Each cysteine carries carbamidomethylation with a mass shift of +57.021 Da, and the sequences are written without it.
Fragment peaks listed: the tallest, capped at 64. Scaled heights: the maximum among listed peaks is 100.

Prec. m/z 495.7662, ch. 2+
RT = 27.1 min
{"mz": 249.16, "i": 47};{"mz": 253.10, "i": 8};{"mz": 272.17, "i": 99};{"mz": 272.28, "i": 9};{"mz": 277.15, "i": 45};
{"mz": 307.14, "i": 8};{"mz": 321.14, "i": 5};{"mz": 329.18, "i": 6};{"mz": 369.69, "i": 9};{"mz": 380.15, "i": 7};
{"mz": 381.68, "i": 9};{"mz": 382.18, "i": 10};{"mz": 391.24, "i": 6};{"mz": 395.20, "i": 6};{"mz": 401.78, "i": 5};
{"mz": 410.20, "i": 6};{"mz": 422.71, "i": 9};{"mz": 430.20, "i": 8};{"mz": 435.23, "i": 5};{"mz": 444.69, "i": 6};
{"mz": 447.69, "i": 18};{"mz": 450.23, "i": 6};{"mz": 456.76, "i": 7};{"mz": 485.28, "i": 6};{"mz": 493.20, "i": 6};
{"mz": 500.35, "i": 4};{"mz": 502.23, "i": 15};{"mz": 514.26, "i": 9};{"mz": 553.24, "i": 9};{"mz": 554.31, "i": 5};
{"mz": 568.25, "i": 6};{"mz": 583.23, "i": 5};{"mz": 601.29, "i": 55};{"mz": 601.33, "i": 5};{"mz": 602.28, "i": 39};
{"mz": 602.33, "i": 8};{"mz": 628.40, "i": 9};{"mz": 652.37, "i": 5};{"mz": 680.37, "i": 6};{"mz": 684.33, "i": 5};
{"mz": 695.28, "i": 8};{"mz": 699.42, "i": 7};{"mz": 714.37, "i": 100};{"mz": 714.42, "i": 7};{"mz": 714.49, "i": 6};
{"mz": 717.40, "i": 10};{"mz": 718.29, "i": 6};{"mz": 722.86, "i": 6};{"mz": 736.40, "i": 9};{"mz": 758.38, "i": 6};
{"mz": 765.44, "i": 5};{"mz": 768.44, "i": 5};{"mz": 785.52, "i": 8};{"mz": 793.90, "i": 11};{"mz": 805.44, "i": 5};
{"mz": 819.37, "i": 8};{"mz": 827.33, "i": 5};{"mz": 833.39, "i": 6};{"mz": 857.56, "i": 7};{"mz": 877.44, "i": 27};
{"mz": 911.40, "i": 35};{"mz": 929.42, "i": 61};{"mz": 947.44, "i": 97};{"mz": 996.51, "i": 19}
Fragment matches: 272.17 is y2 | 502.23 is y4 | 601.29 is y5 | 714.37 is y6 | 877.44 is y7 | 277.15 is b2 | 249.16 is a2
Possible sequences:
* IYIVDDPR (prob. 0.99)
Mods: none; Molecular formula: C45H71N11O14; Mass error: -0.4 ppm; Matched intensity: 39%; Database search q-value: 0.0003; Protein match: Diguanylate receptor protein dgrA (dgrA, A0A0H3C8I1); Position in protein: 23-30; Precursor neutral mass: 989.518 Da; Residues the ladder does not order: P7-R8

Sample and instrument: Sample from Caulobacter vibrioides NA1000. Sample details: strain: NA1000; medium: PYE. Proteolytic enzyme: trypsin. Measured on timsTOF Pro.